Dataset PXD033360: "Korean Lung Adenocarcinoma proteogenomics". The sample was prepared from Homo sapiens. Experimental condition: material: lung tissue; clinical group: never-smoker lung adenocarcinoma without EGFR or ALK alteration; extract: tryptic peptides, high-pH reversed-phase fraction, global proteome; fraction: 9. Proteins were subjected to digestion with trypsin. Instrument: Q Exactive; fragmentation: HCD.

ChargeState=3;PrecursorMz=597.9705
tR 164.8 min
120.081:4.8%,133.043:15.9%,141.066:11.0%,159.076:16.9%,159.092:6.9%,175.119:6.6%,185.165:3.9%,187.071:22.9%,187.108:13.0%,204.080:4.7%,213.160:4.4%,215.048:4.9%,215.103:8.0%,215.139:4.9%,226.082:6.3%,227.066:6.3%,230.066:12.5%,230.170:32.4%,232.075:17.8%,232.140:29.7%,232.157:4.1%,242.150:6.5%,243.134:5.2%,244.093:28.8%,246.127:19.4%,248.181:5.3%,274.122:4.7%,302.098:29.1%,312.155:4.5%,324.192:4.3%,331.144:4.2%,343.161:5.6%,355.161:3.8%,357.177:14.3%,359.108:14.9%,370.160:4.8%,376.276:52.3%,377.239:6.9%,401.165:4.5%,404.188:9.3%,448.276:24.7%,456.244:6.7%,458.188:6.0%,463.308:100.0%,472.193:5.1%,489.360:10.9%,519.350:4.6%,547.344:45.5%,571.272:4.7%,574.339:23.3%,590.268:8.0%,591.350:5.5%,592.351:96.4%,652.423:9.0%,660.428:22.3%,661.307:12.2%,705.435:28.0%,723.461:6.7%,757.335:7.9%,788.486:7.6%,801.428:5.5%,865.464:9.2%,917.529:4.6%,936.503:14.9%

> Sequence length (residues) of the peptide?
Its length is 14 residues.

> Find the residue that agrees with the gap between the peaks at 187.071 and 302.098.
Measured gap 115.027 versus residue mass 115.027: a match to aspartate (D).

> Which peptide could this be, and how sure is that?
GEDVDQLVAC(cam)IESK(tmt) (near certain)

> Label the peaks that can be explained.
[(133.043, "immonium C(cam)"), (159.076, "a2"), (185.165, "int LV-CO"), (187.071, "b2"), (187.108, "int DV-CO"), (204.080, "int AC(cam)-CO"), (213.160, "int LV"), (215.103, "int DV"), (215.139, "int IE-CO"), (230.170, "whole tag"), (232.075, "int AC(cam)"), (232.157, "y2 2+"), (242.150, "int QL"), (243.134, "int IE"), (244.093, "int DQ"), (246.127, "int C(cam)I-CO"), (274.122, "int C(cam)I"), (302.098, "b3"), (331.144, "int VAC(cam)"), (343.161, "int VDQ"), (357.177, "int DQL"), (376.276, "y1"), (401.165, "b4"), (456.244, "int VDQL"), (458.188, "int DVDQ"), (463.308, "y2"), (574.339, "y3-H2O"), (592.351, "y3"), (705.435, "y4"), (757.335, "b7"), (865.464, "y5"), (936.503, "y6")]

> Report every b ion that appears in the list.
b2, b3, b4 and b7.

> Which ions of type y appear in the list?
y1, y2, y3, y4, y5 and y6.